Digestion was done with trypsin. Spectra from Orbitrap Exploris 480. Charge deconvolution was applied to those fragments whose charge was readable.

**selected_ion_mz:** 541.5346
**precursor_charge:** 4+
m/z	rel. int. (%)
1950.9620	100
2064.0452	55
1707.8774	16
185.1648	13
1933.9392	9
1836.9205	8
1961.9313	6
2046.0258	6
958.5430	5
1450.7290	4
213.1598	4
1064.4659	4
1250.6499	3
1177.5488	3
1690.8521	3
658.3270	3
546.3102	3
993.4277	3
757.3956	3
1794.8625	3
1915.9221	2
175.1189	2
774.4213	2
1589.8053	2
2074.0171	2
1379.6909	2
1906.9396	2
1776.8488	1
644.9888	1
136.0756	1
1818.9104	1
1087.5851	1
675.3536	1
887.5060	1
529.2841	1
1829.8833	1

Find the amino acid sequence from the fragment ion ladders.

Neutral mass 2162.109 Da (precursor m/z 541.5346, 4+).

Reading from the C-terminal end, the y series starts at water plus a proton (19.018):
y1 175.1189: +156.1011 = R
y 546.3102: +371.1913 = an unresolved gap
y 675.3536: +129.0434 = E
y 774.4213: +99.0677 = V
y 887.5060: +113.0847 = L/I
y 958.5430: +71.0370 = A
y 1087.5851: +129.0421 = E
y 1250.6499: +163.0648 = Y
y 1379.6909: +129.0410 = a mass that would fit E
y 1450.7290: +71.0381 = A
y 1707.8774: +257.1484 = tentatively E + K, or R + T, order unknown
y 1836.9205: +129.0431 = E
y 1950.9620: +114.0415 = N
y 2064.0452: +113.0832 = L/I
From: last y ion; to: whole peptide (MH+); difference: 99.07 = V

Putting the steps together: VLNE<257.1484>A<129.0410>YEALVE<371.1913>R. This is not a full sequence. I and L are not distinguished.

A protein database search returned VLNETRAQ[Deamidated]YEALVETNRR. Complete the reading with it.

TR accounts for the 257.1484 gap (calc. 257.149).
Q[Deamidated] accounts for the 129.0410 gap (calc. 129.043).
TNR accounts for the 371.1913 gap (calc. 371.192).
Calculated mass 2162.108 Da; observed 2162.109 Da.

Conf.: 85%
Could also be: VLNETR[Deamidated]AQYEALVETNRR [5%]; VLN[Deamidated]ETRAQYEALVETNRR [5%]
What each peak is (top candidate): imm Y = 136.0756, y(1) = 175.1189, a(2) = 185.1648, b(2) = 213.1598, y(4)-NH3 = 529.2841, y(4) = 546.3102, y(5)-NH3 = 658.3270, y(5) = 675.3536, y(6)-NH3 = 757.3956, y(6) = 774.4213, y(7) = 887.5060, y(8) = 958.5430, y(9) = 1087.5851, y(10) = 1250.6499, y(11) = 1379.6909, y(12) = 1450.7290, y(13)-NH3 = 1589.8053, y(14)-NH3 = 1690.8521, y(14) = 1707.8774, y(15)-H2O = 1818.9104, y(15) = 1836.9205, y(16)-NH3 = 1933.9392, y(16) = 1950.9620, y(17)-H2O = 2046.0258, y(17) = 2064.0452